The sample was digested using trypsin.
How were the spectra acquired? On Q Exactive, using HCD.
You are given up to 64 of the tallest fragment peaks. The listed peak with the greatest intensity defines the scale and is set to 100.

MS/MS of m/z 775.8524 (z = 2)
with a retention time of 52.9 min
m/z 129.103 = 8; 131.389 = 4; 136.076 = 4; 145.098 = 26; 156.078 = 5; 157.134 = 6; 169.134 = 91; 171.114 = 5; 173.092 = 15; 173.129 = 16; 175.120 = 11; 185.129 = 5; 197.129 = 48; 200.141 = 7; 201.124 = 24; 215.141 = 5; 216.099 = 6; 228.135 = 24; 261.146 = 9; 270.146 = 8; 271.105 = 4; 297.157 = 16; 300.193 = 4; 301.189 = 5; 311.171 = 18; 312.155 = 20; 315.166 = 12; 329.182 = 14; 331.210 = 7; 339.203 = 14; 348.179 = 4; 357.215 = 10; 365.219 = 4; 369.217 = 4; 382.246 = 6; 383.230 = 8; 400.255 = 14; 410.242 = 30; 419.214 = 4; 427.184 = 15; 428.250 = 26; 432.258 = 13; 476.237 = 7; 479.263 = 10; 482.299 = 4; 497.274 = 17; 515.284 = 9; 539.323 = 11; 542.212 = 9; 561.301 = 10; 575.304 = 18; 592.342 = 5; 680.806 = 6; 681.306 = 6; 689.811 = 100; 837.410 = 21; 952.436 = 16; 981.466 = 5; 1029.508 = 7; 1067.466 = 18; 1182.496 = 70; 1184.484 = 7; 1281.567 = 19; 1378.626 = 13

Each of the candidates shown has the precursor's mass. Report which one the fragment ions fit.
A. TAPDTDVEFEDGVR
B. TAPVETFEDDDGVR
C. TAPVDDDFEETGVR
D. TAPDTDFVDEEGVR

TAPVDDDFEETGVR, choice C. A count of matched b and y ions gives 7 for A, 9 for B, 15 for C and 7 for D.

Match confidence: 0.99
Peak identities: a2 at 145.098, b2 at 173.092, y1 at 175.120, b3 at 270.146, int PVD at 312.155, y3 at 331.210, b4 at 369.217, y7++ at 419.214, int PVDD at 427.184, y4 at 432.258, int PVDDD at 542.212, y5 at 561.301, y12-H2O++ at 680.806, y12-NH3++ at 681.306, y12++ at 689.811, y7 at 837.410, y8 at 952.436, y9 at 1067.466, y10 at 1182.496, y11 at 1281.567, y12 at 1378.626